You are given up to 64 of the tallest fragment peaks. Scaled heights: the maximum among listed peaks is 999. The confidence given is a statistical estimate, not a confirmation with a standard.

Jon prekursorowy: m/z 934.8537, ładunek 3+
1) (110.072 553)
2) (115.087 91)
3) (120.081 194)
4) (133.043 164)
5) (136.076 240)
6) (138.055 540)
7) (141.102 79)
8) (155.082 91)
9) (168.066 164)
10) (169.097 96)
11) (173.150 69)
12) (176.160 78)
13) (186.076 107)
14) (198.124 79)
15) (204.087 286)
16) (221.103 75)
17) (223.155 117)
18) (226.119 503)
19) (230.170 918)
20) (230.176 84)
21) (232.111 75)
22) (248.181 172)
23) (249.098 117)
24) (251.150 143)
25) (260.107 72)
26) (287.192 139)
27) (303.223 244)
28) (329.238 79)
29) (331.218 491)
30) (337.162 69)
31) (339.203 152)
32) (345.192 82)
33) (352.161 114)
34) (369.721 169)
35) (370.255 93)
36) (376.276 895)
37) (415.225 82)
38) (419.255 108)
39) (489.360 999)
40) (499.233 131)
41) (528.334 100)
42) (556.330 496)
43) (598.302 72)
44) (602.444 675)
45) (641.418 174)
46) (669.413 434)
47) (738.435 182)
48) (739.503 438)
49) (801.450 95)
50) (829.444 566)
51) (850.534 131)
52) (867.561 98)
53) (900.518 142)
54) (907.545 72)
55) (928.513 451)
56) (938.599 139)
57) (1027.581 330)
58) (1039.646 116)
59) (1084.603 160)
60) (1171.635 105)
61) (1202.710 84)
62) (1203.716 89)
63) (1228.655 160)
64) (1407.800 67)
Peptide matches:
#1 [TMT6plex]-TPQIC[Carbamidomethyl]VVGSGPAGFYTAQHLLK[TMT6plex] | firm, 99%
Chemical formula: C122[13C]8H206N30[15N]2O34S | Backbone bonds with an ion: 17 of 21 | From protein: NADPH:adrenodoxin oxidoreductase, mitochondrial (FDXR, P22570) | Position in protein: 38-59 | Neutral mass: 2801.539 Da
Peak annotations:
- 110.072: imm H
- 120.081: imm F
- 133.043: imm C(cam)
- 136.076: imm Y
- 141.102: internal PA-CO
- 155.082: internal GP
- 169.097: internal PA
- 198.124: internal PQ-CO
- 223.155: internal HL-CO
- 226.119: internal PQ
- 230.170: intact tag
- 232.111: internal C[Carbamidomethyl]V-CO
- 251.150: internal HL
- 260.107: internal C[Carbamidomethyl]V
- 303.223: a1
- 331.218: b1
- 337.162: internal AQH
- 339.203: internal PQI
- 370.255: y4^2+
- 376.276: y1
- 489.360: y2
- 499.233: internal PQIC[Carbamidomethyl]
- 528.334: a3
- 556.330: b3
- 598.302: internal PQIC[Carbamidomethyl]V
- 602.444: y3
- 641.418: a4
- 669.413: b4
- 739.503: y4
- 801.450: a5
- 829.444: b5
- 850.534: y5-NH3
- 867.561: y5
- 900.518: a6
- 928.513: b6
- 938.599: y6
- 1027.581: b7
- 1039.646: y7
- 1084.603: b8
- 1171.635: b9
- 1202.710: y8
- 1203.716: y8 isotope
- 1228.655: b10

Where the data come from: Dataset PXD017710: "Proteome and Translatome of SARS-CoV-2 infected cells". The biological source of the sample is Homo sapiens. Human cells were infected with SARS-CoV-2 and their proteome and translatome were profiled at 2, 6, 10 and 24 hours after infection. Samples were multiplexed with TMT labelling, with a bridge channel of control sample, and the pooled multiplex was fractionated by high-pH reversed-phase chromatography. Experimental condition: run type: fraction series; material: cells; fraction: 8. Enzyme used for proteolysis: trypsin. Recorded with HCD fragmentation (instrument: Q Exactive HF).